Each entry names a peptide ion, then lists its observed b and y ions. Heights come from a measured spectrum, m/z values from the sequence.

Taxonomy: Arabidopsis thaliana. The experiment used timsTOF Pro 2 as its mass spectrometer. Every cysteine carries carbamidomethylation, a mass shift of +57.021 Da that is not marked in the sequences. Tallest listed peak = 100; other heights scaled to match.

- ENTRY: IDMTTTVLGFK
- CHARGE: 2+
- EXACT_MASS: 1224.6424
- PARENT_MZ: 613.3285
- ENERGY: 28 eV
# m/z	Abund	assignment
351.203	100	y3
1112.566	49	y10
664.403	40	y6
866.498	33	y8
765.451	32	y7
997.539	18	y9
464.287	16	y4
END

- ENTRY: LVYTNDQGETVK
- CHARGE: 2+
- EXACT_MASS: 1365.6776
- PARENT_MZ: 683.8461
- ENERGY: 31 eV
# m/z	Abund	assignment
533.293	100	y5
477.271	90	b4
991.469	86	y9
661.352	78	y6
376.223	74	b3
1154.532	72	y10
890.421	42	y8
END

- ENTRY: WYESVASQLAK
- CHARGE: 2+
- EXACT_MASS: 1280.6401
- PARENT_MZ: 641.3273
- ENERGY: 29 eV
# m/z	Abund	assignment
932.505	100	y9
350.150	54	b2
566.225	50	b4
716.430	44	y7
803.462	36	y8
1095.568	34	y10
665.293	34	b5
617.362	33	y6
546.325	31	y5
479.193	11	b3
END

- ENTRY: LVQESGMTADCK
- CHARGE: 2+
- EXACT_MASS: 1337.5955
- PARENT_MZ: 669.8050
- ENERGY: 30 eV
# m/z	Abund	assignment
1032.467	100	b10
341.218	99	b3
782.317	91	y7
725.296	87	y6
594.255	80	y5
998.392	76	y9
869.349	66	y8
1126.450	62	y10
493.208	55	y4
470.261	50	b4
307.143	45	y2
745.355	44	b7
422.170	42	y3
END